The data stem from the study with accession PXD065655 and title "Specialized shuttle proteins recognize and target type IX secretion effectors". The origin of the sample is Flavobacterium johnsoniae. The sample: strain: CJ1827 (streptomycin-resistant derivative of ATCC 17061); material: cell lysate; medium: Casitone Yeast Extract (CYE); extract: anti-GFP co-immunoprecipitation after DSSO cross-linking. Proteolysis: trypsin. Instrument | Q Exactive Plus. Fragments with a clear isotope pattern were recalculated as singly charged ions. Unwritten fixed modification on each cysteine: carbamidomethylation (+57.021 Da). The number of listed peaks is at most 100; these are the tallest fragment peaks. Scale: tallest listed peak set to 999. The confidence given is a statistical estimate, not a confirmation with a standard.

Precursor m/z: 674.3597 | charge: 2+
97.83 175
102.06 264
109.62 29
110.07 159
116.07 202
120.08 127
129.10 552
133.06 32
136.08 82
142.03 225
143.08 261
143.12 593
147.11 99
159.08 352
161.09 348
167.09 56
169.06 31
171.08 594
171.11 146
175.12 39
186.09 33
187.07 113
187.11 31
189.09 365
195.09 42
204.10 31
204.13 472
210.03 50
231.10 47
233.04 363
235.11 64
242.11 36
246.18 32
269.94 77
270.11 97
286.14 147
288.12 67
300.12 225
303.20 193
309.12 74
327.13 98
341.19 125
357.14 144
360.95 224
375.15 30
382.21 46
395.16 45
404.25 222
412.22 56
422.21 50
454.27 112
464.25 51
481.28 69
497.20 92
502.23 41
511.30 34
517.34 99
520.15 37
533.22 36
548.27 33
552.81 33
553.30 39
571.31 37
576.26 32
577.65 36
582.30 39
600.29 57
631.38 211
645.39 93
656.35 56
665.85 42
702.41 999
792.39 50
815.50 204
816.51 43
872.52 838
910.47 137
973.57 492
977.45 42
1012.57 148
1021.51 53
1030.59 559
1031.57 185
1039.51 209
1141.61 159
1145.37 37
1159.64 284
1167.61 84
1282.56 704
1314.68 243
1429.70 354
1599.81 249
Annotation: no assignments
Peptide matches: unknown
Measured neutral mass: 1346.705 Da